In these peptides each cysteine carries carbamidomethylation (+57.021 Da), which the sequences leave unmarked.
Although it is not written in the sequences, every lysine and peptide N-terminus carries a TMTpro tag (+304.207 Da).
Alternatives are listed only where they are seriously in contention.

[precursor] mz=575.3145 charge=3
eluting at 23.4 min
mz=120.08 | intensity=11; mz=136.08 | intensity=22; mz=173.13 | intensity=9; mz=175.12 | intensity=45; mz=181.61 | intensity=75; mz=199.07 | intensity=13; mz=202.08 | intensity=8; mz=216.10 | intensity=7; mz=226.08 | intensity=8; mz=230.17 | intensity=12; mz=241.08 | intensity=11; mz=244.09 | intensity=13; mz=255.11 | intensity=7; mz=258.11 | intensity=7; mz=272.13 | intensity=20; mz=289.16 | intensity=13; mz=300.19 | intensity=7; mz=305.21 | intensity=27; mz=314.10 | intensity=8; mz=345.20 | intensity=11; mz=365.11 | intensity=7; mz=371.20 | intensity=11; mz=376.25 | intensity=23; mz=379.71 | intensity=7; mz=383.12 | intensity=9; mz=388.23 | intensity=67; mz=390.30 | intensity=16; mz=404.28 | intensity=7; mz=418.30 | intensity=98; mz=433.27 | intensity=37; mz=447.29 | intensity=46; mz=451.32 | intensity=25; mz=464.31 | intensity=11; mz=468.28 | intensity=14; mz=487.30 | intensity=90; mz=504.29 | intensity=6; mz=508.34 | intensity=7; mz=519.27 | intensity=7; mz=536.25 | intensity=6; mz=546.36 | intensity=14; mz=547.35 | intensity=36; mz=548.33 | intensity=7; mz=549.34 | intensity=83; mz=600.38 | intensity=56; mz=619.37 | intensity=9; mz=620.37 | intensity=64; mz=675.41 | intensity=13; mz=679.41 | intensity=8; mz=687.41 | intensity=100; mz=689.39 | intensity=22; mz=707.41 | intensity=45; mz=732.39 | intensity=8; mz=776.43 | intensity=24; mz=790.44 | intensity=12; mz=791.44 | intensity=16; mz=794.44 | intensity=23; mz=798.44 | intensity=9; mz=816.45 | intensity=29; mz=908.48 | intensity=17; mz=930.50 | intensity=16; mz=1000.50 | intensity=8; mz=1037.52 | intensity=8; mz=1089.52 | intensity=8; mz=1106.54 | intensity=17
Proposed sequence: IMASSNESLVVNR
Confidence: confident, 99%
Modified residues: only the fixed ones
Molecular formula: C66[13C]7H127N19[15N]2O24S
Protein's organism: Homo sapiens
Observed mass: 1722.922 Da
Cleavage: one end was not made by the enzyme
Residues whose order the peaks leave open: none
Identified fragments:
mz=120.08 | intensity=11 | id=?; mz=136.08 | intensity=22 | id=?; mz=173.13 | intensity=9 | id=?; mz=175.12 | intensity=45 | id=y1; mz=181.61 | intensity=75 | id=?; mz=199.07 | intensity=13 | id=?; mz=202.08 | intensity=8 | id=internal SN; mz=216.10 | intensity=7 | id=internal NE-CO; mz=226.08 | intensity=8 | id=internal NE-H2O; mz=230.17 | intensity=12 | id=?; mz=241.08 | intensity=11 | id=?; mz=244.09 | intensity=13 | id=internal NE; mz=255.11 | intensity=7 | id=?; mz=258.11 | intensity=7 | id=?; mz=272.13 | intensity=20 | id=y2-NH3; mz=289.16 | intensity=13 | id=y2; mz=300.19 | intensity=7 | id=internal SLV; mz=305.21 | intensity=27 | id=whole tag; mz=314.10 | intensity=8 | id=?; mz=345.20 | intensity=11 | id=?; mz=365.11 | intensity=7 | id=?; mz=371.20 | intensity=11 | id=y3-NH3; mz=376.25 | intensity=23 | id=?; mz=379.71 | intensity=7 | id=?; mz=383.12 | intensity=9 | id=?; mz=388.23 | intensity=67 | id=y3; mz=390.30 | intensity=16 | id=a1; mz=404.28 | intensity=7 | id=?; mz=418.30 | intensity=98 | id=b1; mz=433.27 | intensity=37 | id=?; mz=447.29 | intensity=46 | id=?; mz=451.32 | intensity=25 | id=?; mz=464.31 | intensity=11 | id=?; mz=468.28 | intensity=14 | id=?; mz=487.30 | intensity=90 | id=y4; mz=504.29 | intensity=6 | id=?; mz=508.34 | intensity=7 | id=?; mz=519.27 | intensity=7 | id=?; mz=536.25 | intensity=6 | id=?; mz=546.36 | intensity=14 | id=?; mz=547.35 | intensity=36 | id=?; mz=548.33 | intensity=7 | id=?; mz=549.34 | intensity=83 | id=b2; mz=600.38 | intensity=56 | id=y5; mz=619.37 | intensity=9 | id=?; mz=620.37 | intensity=64 | id=b3; mz=675.41 | intensity=13 | id=?; mz=679.41 | intensity=8 | id=a4; mz=687.41 | intensity=100 | id=y6; mz=689.39 | intensity=22 | id=b4-H2O; mz=707.41 | intensity=45 | id=b4; mz=732.39 | intensity=8 | id=?; mz=776.43 | intensity=24 | id=b5-H2O; mz=790.44 | intensity=12 | id=?; mz=791.44 | intensity=16 | id=?; mz=794.44 | intensity=23 | id=b5; mz=798.44 | intensity=9 | id=y7-H2O; mz=816.45 | intensity=29 | id=y7; mz=908.48 | intensity=17 | id=b6; mz=930.50 | intensity=16 | id=y8; mz=1000.50 | intensity=8 | id=y9-NH3; mz=1037.52 | intensity=8 | id=b7; mz=1089.52 | intensity=8 | id=?; mz=1106.54 | intensity=17 | id=b8-H2O

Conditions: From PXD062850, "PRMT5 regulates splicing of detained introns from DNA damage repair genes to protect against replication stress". Organism: Homo sapiens. Sample details: material: Merkel cell carcinoma cells. The proteins were cleaved with trypsin. MS/MS on Orbitrap Eclipse, fragmentation by HCD.